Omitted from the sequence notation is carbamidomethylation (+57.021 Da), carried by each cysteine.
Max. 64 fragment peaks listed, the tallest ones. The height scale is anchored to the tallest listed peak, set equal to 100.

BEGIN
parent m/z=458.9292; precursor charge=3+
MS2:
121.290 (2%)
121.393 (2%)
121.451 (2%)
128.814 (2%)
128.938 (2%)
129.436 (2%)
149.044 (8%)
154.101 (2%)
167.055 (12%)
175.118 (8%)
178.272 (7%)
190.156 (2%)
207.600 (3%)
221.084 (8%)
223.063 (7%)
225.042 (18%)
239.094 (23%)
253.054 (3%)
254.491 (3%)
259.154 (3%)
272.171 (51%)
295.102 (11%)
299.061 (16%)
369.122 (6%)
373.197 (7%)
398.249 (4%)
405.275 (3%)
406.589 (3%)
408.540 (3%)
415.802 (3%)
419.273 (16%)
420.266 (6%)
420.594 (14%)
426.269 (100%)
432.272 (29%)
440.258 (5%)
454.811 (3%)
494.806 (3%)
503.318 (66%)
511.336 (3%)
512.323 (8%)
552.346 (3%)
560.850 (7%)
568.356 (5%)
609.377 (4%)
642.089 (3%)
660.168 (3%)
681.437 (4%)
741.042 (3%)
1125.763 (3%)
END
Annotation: y1 +R (175.118) | y2 +P (272.171) | b3 +RLQ (398.249) | b4 +L (511.336) | b5 +G (568.356) | b6 +L (681.437) | b7++ +R (419.273) | y4-H3PO4 (440.258) | y10-H3PO4++ (560.850) | b9-H3PO4++ (503.318) | prec-H3PO4+++ (426.269)
Possible sequences: {"RLQLGLRVS[Phospho]PR": "99%"}
Modified residues: phosphorylation on S9 | Molecular formula: C56H104N21O17P | Calculated monoisotopic mass: 1373.7657 Da | Precursor mass error: +0.1 ppm | Bonds covered: 7 of 10 | Order not shown by the fragments: R1-Q3, V8-S9

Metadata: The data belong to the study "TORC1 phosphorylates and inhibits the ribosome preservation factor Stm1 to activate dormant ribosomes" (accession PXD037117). Species in the dataset: Saccharomyces cerevisiae and Homo sapiens. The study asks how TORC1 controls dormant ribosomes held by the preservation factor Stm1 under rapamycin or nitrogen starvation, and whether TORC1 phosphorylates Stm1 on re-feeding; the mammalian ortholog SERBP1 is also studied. Conditions of this sample: extract: phosphopeptides (Fe(III)-IMAC enrichment). MS used: Orbitrap Fusion Lumos.